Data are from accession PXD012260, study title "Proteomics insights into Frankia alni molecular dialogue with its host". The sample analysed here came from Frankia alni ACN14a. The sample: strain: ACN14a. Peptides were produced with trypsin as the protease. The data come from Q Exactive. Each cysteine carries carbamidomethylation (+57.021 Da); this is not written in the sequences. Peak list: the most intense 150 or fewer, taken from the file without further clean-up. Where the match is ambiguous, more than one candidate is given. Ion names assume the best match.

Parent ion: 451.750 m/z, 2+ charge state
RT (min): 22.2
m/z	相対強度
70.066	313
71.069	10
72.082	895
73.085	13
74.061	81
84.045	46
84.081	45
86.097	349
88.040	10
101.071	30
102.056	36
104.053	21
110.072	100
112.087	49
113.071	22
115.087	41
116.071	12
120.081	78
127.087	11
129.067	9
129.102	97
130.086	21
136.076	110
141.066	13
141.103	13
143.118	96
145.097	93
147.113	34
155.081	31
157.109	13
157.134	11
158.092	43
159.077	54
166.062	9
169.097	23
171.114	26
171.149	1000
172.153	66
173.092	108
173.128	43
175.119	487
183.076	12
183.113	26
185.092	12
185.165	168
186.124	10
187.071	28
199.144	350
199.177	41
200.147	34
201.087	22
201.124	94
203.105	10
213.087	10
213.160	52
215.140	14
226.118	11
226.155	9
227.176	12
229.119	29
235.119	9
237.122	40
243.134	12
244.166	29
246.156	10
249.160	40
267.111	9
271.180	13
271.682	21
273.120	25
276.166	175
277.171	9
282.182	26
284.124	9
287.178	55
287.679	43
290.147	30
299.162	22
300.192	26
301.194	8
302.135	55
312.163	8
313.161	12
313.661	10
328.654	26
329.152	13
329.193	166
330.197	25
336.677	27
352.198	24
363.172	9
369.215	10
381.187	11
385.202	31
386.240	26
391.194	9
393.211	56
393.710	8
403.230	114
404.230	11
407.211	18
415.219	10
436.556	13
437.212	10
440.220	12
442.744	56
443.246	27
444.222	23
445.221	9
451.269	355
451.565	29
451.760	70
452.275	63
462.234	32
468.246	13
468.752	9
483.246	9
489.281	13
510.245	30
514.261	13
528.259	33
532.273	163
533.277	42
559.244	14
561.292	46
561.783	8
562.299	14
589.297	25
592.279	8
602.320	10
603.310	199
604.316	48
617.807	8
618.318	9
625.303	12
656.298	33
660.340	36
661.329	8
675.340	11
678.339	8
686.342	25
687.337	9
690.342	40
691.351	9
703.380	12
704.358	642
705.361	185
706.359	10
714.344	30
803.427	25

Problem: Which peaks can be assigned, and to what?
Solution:
175.119	y1 +R
290.147	y2 +D
403.230	y3 +I
532.273	y4 +E
603.310	y5 +A
704.358	y6 +T
803.427	y7 +V
199.144	b2 +VV
300.192	b3 +T
157.109	y1-H2O
158.092	y1-NH3
273.120	y2-NH3
514.261	y4-H2O
686.342	y6-H2O
687.337	y6-NH3
393.211	y7-H2O 2+
282.182	b3-H2O
171.149	a2
442.744	parent-H2O 2+
145.097	internal-TA-CO
155.081	internal-TA-H2O
173.092	internal-TA
173.128	internal-VT-CO
183.076	internal-AE-H2O
183.113	internal-VT-H2O
201.087	internal-AE
201.124	internal-VT
215.140	internal-EI-CO
229.119	internal-ID
243.134	internal-EI
284.124	internal-TAE-H2O
302.135	internal-TAE
415.219	internal-TAEI
72.082	immonium V
74.061	immonium T
84.045	immonium E-H2O
86.097	immonium L/I
88.040	immonium D
102.056	immonium E
112.087	immonium R-NH3
73.085	immonium V isotope
172.153	a2 isotope
200.147	b2 isotope
301.194	b3 isotope
393.710	y7-H2O 2+ isotope
404.230	y3 isotope
443.246	parent-H2O 2+ isotope
533.277	y4 isotope
604.316	y5 isotope
705.361	y6 isotope
706.359	y6 2nd isotope

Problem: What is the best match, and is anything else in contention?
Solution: VVTAEIDR
Posterior probability: 0.99
Other possibilities: nothing close

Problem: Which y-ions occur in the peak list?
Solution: y1, y2, y3, y4, y5, y6 and y7.

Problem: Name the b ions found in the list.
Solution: b2 and b3.

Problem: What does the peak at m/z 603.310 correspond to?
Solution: At m/z 603.310: y5, corresponding to the last 5 residues (AEIDR), charge 1+.

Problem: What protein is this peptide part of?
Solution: Glycosyl transferase (FRAAL1870, Q0RPL1), residues 462 to 469.